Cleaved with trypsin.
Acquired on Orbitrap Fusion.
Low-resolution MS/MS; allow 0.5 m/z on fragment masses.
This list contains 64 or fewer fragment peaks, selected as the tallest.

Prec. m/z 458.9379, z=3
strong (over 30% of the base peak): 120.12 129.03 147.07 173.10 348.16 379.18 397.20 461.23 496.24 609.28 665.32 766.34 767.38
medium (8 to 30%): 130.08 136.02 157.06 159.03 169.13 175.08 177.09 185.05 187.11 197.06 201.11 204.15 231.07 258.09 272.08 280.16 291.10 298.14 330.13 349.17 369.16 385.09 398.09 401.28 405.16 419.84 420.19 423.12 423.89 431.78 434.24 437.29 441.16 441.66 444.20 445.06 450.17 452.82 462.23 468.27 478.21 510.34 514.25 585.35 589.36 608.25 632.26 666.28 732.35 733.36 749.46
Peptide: VPVTVLTGFLGSGK - possible / VPVTVITGFLGSGK - possible
Observed mass: 1373.792 Da
Peak annotations for the first candidate: 120.12 immonium F; 129.03 y_1-H2O; 147.07 y_1; 169.13 a_2; 187.11 y_2-NH3; 197.06 b_2; 204.15 y_2; 291.10 y_3; 330.13 y_4-H2O; 348.16 y_4; 369.16 a_4; 379.18 b_4-H2O; 397.20 b_4; 398.09 b_4 isotope; 444.20 y_5-NH3; 461.23 y_5; 462.23 y_5 isotope; 468.27 a_5; 478.21 b_5-H2O; 496.24 b_5; 514.25 b_10++; 608.25 y_6; 609.28 b_6; 665.32 y_7; 666.28 y_7 isotope; 766.34 y_8